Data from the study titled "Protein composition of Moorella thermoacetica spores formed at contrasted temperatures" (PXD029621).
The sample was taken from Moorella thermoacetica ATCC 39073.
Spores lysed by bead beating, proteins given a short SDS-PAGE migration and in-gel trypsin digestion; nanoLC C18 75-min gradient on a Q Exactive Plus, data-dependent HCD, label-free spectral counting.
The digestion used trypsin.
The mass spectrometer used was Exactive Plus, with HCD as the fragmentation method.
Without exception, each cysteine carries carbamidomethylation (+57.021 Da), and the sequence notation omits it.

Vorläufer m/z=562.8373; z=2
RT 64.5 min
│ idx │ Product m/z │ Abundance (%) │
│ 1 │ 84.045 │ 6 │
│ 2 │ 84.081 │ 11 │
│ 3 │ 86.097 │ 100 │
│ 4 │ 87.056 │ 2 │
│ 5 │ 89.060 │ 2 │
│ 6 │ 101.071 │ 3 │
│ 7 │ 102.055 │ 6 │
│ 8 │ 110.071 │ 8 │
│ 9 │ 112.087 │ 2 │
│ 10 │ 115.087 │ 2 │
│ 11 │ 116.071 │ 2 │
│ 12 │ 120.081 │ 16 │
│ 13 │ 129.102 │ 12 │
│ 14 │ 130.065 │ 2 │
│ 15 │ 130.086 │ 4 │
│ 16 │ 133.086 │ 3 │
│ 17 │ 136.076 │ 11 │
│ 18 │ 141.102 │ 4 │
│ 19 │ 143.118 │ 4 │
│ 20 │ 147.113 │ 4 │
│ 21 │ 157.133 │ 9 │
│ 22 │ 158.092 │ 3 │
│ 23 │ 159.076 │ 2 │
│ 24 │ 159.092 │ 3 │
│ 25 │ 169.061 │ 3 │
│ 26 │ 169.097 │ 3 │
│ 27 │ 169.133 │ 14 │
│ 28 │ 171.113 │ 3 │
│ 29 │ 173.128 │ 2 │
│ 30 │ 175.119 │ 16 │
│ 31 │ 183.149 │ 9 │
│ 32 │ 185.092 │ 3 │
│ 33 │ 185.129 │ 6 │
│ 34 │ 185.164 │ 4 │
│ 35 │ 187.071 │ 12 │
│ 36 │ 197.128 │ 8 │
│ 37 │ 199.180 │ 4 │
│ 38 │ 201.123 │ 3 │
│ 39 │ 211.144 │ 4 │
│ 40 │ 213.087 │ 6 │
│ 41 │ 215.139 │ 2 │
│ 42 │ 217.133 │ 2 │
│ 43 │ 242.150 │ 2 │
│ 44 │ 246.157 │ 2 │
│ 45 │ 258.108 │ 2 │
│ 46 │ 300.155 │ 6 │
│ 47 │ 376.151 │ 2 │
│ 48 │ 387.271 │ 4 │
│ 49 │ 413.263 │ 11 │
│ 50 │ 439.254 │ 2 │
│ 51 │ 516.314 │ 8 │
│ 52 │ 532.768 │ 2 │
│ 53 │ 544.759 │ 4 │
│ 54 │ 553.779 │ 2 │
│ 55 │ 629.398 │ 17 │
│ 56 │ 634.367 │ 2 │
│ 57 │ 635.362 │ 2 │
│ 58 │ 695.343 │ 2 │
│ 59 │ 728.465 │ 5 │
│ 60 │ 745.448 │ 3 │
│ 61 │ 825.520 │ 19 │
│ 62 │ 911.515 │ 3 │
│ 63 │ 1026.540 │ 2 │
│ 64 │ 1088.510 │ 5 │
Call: EGLPVIEVLR
Confidence: 0.99
Precursor mass error: -0.1 ppm
Backbone bonds with an ion: 7 of 9
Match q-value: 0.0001
Stretches of unproven order: E1-G2, V8-L9
Labelled peaks: 86.097 (immonium L/I), 825.520 (y7), 629.398 (y5), 175.119 (y1), 169.133 (internal-PV-CO), 187.071 (b2), 413.263 (y7 2+), 183.149 (internal-LP-CO), 516.314 (y4), 197.128 (internal-PV), 84.045 (immonium E-H2O), 300.155 (b3), 102.055 (a1), 728.465 (y6), 143.118 (internal-GL-CO), 211.144 (internal-LP), 387.271 (y3), 169.061 (b2-H2O), 158.092 (y1-NH3), 171.113 (internal-GL), 112.087 (immonium R-NH3), 159.076 (a2), 439.254 (internal-PVIE)